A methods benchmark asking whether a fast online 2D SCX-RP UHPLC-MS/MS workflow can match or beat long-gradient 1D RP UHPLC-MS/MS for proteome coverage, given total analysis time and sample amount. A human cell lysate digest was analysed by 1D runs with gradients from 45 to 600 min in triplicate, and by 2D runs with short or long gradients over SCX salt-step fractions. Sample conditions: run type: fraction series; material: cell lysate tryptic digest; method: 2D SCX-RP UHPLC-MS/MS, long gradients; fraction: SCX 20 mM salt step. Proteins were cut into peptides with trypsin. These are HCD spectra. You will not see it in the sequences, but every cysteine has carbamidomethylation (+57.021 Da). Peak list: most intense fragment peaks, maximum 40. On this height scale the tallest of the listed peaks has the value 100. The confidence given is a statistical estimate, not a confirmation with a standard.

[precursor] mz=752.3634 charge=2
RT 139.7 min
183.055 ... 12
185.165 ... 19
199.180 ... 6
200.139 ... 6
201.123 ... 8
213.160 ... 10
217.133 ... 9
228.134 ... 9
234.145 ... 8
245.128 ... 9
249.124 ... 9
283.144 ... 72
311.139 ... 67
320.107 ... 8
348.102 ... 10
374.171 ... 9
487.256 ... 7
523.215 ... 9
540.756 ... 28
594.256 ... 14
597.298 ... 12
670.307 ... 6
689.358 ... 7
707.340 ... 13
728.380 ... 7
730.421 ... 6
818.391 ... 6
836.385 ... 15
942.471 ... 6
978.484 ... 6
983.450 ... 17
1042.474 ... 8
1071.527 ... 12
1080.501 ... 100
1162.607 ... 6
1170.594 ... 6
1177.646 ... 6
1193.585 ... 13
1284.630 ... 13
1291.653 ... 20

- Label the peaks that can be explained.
  217.13,internal PF-28
234.15,y2
245.13,internal PF
283.14,a2
311.14,b2
374.17,internal PFE
487.26,internal LPFE
523.22,y4
540.76,y9^2+
594.26,y5
597.30,y10^2+
707.34,y6
836.39,y7
983.45,y8
1080.50,y9
1193.59,y10

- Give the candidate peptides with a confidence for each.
  YFLPFELACQ(+0.98)SK - 99%

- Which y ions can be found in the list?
  y2, y4, y5, y6, y7, y8, y9 and y10.

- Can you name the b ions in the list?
  b2.

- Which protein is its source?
  Brefeldin A-inhibited guanine nucleotide-exchange protein 1 (ARFGEF1, Q9Y6D6), residues 80 to 91; number of other genes with the same peptide: 1.